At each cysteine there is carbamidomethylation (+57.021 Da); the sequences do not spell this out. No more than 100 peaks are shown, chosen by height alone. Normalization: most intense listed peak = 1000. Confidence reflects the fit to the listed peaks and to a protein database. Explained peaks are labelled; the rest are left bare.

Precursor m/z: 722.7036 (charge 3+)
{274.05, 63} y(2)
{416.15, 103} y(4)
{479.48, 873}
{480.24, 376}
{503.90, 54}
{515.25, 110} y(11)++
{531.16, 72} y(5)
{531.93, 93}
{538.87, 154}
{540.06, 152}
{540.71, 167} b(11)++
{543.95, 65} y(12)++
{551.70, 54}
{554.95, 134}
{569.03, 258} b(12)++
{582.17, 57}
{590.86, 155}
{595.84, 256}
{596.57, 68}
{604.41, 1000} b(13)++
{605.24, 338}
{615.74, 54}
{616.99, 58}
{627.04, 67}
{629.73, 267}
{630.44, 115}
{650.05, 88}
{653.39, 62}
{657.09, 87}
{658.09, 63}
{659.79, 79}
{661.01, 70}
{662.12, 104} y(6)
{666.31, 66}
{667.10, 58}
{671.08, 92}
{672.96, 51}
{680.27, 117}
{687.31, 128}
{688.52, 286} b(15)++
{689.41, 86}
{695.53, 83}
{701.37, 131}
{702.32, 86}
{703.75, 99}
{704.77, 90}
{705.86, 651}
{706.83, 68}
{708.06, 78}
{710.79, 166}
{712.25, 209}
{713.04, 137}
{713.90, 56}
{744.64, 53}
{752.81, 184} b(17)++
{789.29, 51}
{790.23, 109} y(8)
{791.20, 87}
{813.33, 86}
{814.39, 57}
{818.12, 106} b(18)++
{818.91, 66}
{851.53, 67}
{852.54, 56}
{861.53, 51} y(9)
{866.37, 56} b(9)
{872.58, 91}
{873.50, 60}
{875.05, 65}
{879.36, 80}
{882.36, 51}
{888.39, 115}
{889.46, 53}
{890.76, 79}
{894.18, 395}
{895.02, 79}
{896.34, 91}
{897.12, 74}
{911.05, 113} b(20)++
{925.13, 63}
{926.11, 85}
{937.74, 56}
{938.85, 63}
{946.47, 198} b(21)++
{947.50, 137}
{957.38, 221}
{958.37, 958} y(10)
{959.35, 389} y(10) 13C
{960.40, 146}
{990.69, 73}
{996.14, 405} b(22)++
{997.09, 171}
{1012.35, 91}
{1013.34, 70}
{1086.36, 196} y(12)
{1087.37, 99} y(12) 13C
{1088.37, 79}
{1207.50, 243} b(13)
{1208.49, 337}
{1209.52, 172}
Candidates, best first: {"GGLHTVAVMNVGAPAAGMN[+0.9840]AAVR at M+1": "90%"}
Modifications: deamidation on N19
Formula: C91H153N29O28S2
Calculated monoisotopic mass: 2164.0881 Da
Share of listed intensity explained: 35%
Cleavages seen: 12 of 22
Precursor neutral mass: 2165.089 Da (M+1 peak)
Stretches of unproven order: G1-M9, N10-V11, A16-G17

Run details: Proteolysis: trypsin. Ion dissociation was performed by CID. Fragment m/z values are accurate only to about 0.5.